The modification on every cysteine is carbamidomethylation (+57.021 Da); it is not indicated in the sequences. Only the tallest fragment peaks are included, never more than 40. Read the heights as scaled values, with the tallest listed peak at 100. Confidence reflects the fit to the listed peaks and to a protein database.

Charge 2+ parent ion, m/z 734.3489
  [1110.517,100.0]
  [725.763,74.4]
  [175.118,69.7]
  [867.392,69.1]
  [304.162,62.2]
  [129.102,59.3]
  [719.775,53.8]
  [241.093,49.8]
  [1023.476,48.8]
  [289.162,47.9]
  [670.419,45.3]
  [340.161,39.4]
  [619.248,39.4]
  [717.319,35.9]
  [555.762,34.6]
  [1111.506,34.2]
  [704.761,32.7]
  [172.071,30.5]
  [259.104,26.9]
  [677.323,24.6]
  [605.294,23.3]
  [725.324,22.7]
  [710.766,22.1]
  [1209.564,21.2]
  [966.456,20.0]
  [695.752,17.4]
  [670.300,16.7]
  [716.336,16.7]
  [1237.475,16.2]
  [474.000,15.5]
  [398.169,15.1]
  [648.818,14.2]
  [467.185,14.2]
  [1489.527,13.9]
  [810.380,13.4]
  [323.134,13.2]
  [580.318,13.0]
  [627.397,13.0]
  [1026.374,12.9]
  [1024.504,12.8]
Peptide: NGSVSGVGDDKNYR
P(correct): 90%
Close rivals: none found
PTMs: none; Chemical formula: C59H94N20O24; Monoisotopic mass: 1466.6750 Da; Intensity explained: 44%; Bonds covered: 10 of 13; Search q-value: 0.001; Stretches of unproven order: K11-Y13
Assignments:
  [1110.517,100.0] [y10]
  [725.763,74.4] [n/a]
  [175.118,69.7] [y1]
  [867.392,69.1] [y7]
  [304.162,62.2] [n/a]
  [129.102,59.3] [n/a]
  [719.775,53.8] [n/a]
  [241.093,49.8] [b3-H2O]
  [1023.476,48.8] [y9]
  [289.162,47.9] [n/a]
  [670.419,45.3] [n/a]
  [340.161,39.4] [b4-H2O]
  [619.248,39.4] [n/a]
  [717.319,35.9] [n/a]
  [555.762,34.6] [y10^2]
  [1111.506,34.2] [n/a]
  [704.761,32.7] [n/a]
  [172.071,30.5] [b2]
  [259.104,26.9] [b3]
  [677.323,24.6] [y13^2]
  [605.294,23.3] [y11^2]
  [725.324,22.7] [n/a]
  [710.766,22.1] [n/a]
  [1209.564,21.2] [n/a]
  [966.456,20.0] [y8]
  [695.752,17.4] [n/a]
  [670.300,16.7] [n/a]
  [716.336,16.7] [n/a]
  [1237.475,16.2] [n/a]
  [474.000,15.5] [n/a]
  [398.169,15.1] [n/a]
  [648.818,14.2] [y12^2]
  [467.185,14.2] [n/a]
  [1489.527,13.9] [n/a]
  [810.380,13.4] [y6]
  [323.134,13.2] [n/a]
  [580.318,13.0] [y4]
  [627.397,13.0] [n/a]
  [1026.374,12.9] [n/a]
  [1024.504,12.8] [n/a]

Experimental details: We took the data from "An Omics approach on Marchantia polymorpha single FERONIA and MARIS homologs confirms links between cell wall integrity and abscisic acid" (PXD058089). The biological material was derived from Marchantia polymorpha. Experimental condition: run type: fraction series; material: thallus with rhizoids; pooled conditions: Tak-1, Tak-2, Mpfer-1, Mpmri-1; extract: strong cation exchange fractionation; fraction: SCX fraction 7. The digestion used trypsin. Fragmentation was carried out by HCD, with Q Exactive Plus as the instrument.